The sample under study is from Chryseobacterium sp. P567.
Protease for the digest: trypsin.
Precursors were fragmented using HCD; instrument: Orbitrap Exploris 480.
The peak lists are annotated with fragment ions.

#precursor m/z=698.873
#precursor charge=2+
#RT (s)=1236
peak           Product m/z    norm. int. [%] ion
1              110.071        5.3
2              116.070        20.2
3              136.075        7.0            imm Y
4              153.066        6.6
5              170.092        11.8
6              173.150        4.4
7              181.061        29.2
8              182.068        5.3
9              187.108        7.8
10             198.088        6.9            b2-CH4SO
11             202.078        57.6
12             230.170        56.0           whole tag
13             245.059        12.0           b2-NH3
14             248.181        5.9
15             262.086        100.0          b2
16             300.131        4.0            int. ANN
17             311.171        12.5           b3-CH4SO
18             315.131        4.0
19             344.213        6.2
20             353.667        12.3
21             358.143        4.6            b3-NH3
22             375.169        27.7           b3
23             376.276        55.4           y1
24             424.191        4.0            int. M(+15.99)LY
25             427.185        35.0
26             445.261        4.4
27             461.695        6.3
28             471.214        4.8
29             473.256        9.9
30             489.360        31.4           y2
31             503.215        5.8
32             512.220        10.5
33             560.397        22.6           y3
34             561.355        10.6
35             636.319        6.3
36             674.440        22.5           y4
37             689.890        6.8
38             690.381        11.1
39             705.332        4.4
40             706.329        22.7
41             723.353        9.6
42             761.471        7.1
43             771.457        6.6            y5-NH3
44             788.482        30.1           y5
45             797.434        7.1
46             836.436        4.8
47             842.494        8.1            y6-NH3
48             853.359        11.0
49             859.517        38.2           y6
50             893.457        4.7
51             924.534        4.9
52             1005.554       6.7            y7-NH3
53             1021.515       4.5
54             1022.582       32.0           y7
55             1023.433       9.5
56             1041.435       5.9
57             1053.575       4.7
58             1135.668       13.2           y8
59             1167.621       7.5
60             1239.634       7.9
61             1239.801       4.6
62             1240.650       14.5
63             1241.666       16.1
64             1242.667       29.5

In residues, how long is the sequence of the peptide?
10 residues in total.

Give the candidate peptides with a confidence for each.
1) NM(+15.99)LYANNALK(+229.16): 99%

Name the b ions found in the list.
b2 and b3.

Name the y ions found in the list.
y1, y2, y3, y4, y5, y6, y7 and y8.